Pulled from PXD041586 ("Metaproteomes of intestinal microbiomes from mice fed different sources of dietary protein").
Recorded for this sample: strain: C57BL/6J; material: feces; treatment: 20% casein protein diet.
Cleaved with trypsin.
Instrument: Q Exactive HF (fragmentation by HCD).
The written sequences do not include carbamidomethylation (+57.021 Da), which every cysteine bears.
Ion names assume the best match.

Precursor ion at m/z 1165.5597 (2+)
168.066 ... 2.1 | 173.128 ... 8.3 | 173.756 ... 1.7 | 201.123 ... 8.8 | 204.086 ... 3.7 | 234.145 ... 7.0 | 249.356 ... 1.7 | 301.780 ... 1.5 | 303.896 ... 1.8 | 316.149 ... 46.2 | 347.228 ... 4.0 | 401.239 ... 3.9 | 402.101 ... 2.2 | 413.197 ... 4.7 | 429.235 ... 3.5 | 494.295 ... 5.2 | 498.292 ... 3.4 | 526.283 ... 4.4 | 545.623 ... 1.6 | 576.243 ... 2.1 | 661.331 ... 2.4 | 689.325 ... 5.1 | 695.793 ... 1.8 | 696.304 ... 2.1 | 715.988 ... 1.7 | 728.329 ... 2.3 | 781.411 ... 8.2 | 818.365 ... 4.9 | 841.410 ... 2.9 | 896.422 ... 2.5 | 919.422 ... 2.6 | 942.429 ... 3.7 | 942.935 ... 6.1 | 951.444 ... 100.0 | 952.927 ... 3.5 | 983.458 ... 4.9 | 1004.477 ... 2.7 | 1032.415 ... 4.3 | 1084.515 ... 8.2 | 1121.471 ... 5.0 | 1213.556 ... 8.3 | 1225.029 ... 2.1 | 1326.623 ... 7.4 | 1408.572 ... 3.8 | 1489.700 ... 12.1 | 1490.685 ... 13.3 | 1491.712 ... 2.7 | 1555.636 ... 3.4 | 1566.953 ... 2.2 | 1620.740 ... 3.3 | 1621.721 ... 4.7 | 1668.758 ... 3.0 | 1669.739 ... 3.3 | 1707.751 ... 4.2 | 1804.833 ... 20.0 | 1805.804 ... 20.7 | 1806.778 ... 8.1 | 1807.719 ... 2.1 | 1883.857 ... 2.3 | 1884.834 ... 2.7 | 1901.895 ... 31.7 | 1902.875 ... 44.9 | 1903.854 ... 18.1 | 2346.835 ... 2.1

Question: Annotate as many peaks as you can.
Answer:
234.145,y2
347.228,y3
494.295,y4
781.411,y7
896.422,y8
983.458,y9
1084.515,y10
1213.556,y11
1326.623,y12
1489.700,y13
1620.740,y14
1804.833,y16
1901.895,y17
951.444,y17^2
201.123,b2
316.149,b3
429.235,b4
526.283,b5
841.410,b8
1004.477,b9
1707.751,b16
1883.857,y17-H2O
1884.834,y17-NH3
942.429,y17-H2O^2
942.935,y17-NH3^2
173.128,a2
401.239,a4
498.292,a5
576.243,internal-PPSMY
689.325,internal-PPSMYL

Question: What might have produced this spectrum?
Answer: SIDLPPSMYLETSDGTEFISK
Match probability: 0.99

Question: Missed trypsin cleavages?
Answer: Zero.

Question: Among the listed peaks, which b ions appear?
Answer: b2, b3, b4, b5, b8, b9 and b16.

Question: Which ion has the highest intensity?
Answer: m/z: 951.444 | Ion: y17^2 | Description: the last 17 residues (PPSMYLETSDGTEFISK), charge 2+